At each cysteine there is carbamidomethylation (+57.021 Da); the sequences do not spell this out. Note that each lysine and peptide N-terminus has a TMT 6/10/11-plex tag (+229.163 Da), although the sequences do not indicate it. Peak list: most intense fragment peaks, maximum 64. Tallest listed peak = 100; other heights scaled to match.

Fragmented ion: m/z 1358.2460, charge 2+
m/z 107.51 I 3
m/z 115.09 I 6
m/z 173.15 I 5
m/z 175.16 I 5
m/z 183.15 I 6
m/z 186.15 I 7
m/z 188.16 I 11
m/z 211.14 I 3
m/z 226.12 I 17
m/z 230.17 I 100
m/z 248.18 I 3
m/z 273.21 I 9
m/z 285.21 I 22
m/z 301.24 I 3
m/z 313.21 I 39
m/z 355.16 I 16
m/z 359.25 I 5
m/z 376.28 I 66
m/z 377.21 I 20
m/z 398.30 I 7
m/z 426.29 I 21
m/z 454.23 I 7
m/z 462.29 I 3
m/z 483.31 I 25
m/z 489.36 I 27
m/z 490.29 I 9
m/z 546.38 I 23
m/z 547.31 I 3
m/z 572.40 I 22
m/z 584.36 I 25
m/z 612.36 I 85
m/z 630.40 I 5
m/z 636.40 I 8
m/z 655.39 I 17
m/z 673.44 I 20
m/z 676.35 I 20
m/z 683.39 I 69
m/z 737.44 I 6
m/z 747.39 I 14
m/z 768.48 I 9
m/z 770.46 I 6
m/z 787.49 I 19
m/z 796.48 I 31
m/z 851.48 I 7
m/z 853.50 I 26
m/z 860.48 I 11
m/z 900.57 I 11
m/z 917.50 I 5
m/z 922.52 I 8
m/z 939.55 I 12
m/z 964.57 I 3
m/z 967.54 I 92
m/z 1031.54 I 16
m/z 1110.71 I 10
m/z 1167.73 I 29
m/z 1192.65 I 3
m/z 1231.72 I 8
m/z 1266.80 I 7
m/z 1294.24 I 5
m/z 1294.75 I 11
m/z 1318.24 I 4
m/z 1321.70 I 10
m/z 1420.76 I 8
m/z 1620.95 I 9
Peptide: M[Oxidation]LGEALGNPQEVGPLLNTM[Oxidation]IK
Match probability: 0.99
Error: +0.8 ppm
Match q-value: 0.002
From protein: Hypoxia-inducible factor 1-alpha inhibitor (Hif1an, Q8BLR9)
Location: 325-345
Order taken from the database: P9-V12, G13-L15
Peak assignments:
230.17,whole tag
355.16,int(PQE)
359.25,y1-NH3
376.28,y1
377.21,b1
426.29,b2-CH4SO
454.23,int(PQEV)
462.29,a2
483.31,b3-CH4SO
489.36,y2
490.29,b2
547.31,b3
572.40,y3-CH4SO
612.36,b4-CH4SO
636.40,y3
673.44,y4-CH4SO
676.35,b4
683.39,b5-CH4SO
737.44,y4
747.39,b5
787.49,y5-CH4SO
796.48,b6-CH4SO
851.48,y5
853.50,b7-CH4SO
860.48,b6
900.57,y6-CH4SO
917.50,b7
964.57,y6
967.54,b8-CH4SO
1031.54,b8
1110.71,y8-CH4SO
1167.73,y9-CH4SO
1192.65,b10-CH4SO
1231.72,y9
1266.80,y10-CH4SO
1321.70,b11-CH4SO
1420.76,b12-CH4SO
1620.95,y13-CH4SO

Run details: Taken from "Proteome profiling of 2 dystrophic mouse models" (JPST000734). Sample organism: Mus musculus. Experimental condition: strain: C57BL/6 background; material: tibialis anterior muscle; health: mixed: healthy and Duchenne muscular dystrophy models; multiplexed genotypes: wild type, mdx, mdx52 (3 mice each); fraction: IEF fraction 51. The digesting enzyme was trypsin. MS/MS on Q Exactive, fragmentation by HCD.